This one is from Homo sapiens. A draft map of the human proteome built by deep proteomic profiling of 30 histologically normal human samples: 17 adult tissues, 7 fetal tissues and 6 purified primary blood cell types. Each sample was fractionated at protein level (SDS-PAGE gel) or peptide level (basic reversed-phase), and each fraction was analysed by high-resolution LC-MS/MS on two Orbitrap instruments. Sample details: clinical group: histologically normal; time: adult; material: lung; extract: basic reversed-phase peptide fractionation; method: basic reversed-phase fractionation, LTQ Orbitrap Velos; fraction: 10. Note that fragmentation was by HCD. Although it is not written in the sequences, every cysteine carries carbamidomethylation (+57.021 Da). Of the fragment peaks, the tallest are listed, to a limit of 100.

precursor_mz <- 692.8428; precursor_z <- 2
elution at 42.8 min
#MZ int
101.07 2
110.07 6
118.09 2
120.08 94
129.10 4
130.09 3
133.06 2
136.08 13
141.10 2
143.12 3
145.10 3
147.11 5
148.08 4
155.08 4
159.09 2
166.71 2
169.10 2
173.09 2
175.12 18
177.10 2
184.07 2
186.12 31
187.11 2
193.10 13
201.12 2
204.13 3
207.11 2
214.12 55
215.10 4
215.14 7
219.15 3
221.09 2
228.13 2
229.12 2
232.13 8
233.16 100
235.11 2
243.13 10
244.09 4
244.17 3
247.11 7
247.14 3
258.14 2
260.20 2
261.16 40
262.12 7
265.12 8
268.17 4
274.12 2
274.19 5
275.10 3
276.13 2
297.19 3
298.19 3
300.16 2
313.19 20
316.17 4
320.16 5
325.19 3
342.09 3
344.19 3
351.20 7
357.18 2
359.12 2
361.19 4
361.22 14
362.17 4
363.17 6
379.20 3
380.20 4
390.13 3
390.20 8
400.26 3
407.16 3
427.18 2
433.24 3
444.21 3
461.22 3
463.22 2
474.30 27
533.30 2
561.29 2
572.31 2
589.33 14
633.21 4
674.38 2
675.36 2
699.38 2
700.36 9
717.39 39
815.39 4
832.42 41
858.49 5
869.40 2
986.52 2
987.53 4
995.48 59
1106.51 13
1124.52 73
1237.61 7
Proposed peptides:
- FLEYDQDLSVR, probability 0.99
Formula: C62H93N15O21
Monoisotopic mass: 1383.6670 Da
Stretches of unproven order: none
Fragment assignments: {"y1": 175.12, "y2": 274.19, "y3": 361.22, "y4": 474.30, "y5": 589.33, "y6": 717.39, "y7": 832.42, "y8": 995.48, "y9": 1124.52, "y10": 1237.61, "b2": 261.16, "b3": 390.20, "y3-NH3": 344.19, "y5-NH3": 572.31, "y6-H2O": 699.38, "y6-NH3": 700.36, "y7-NH3": 815.39, "y9-H2O": 1106.51, "a2": 233.16, "internal SV-H2O": 169.10, "internal SV": 187.11, "internal LS": 201.12, "internal LE-CO": 215.14, "internal DL": 229.12, "internal LE": 243.13, "internal DQ": 244.09, "internal QDL": 357.18, "internal DQD": 359.12, "internal YDQ": 407.16, "immonium Q": 101.07, "immonium F": 120.08, "immonium Y": 136.08}